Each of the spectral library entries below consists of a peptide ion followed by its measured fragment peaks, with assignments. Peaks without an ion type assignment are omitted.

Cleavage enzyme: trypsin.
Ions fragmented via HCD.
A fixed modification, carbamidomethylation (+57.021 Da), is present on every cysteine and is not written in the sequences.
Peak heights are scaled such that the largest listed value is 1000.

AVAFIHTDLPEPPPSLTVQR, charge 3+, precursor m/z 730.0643
143.118; 116 <a2> | 171.113; 103 <b2> | 175.119; 106 <y1> | 183.149; 207 <int(LP-CO)> | 195.113; 90 <int(PP)> |
211.144; 102 <int(LP)> | 227.103; 110 <int(PE)> | 324.155; 93 <int(PEP)> | 389.218; 94 <b4> | 400.734; 235 <y7++> |
449.261; 1000 <y8++> | 467.226; 117 <int(IHTD)> | 497.788; 643 <y9++> | 503.295; 85 <y4> | 639.363; 113 <b6> |
703.411; 174 <y6> | 740.409; 72 <b7> | 800.461; 879 <y7> | 855.435; 290 <b8> | 897.515; 642 <y8> |
940.529; 74 <a9> | 968.520; 393 <b9> | 994.568; 425 <y9> | 1194.616; 262 <b11>
Assignment confidence: 99%